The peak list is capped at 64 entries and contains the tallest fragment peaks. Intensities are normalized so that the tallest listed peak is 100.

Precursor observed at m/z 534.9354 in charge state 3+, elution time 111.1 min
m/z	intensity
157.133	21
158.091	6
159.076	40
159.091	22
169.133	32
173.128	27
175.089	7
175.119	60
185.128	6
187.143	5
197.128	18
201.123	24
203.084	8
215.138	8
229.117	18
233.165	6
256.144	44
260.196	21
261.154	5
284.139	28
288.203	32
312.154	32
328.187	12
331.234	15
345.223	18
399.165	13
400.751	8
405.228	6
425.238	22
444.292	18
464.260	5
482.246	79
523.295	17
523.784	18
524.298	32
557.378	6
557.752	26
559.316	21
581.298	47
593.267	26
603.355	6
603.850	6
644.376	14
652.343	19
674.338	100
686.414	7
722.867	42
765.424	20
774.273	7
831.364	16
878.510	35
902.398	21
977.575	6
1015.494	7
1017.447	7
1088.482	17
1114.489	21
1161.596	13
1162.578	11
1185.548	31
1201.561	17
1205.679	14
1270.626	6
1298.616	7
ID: SAPWDMDRIAEALK, 99%
Mods: none | Molecular formula: C70H111N19O22S | Precursor error: -1.7 ppm | Explained intensity: 32% | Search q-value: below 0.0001 | Protein match: Serine--glyoxylate transaminase, putative (SPO3029, Q5LP23) | Species: Ruegeria pomeroyi | Order not shown by the fragments: S1-A2, M6-D7, R8-E11, L13-K14
What each peak is:
| m/z | ion |
|---|---|
| 674.338 | y11++ |
| 482.246 | y12+++ |
| 581.298 | y10++ |
| 722.867 | y12++ |
| 159.076 | b2+ |
| 159.091 | imm W |
| 260.196 | y2+ |
| 523.784 | y9++ |
| 331.234 | y3+ |
| 1161.596 | y10+ |
| 399.165 | int(PWD) |
| 400.751 | y7++ |
Apparently also in the isolation window: LSPVDLVLIEGYKR, 3+, precursor 534.65. Ions: y1+ 175.119, b2+ 201.123, y4+ 523.295, y5+ 652.343, y6+ 765.424, y7+ 878.510, y8+ 977.575, y10+ 1205.679

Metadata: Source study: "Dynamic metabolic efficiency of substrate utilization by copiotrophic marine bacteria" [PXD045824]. Organisms in this study: Alteromonas macleodii and Ruegeria pomeroyi DSS-3. Conditions of this sample: strain: DSS-3; material: cells; medium: acetate. Cleavage enzyme: trypsin. Mass spectrometer: Orbitrap Fusion.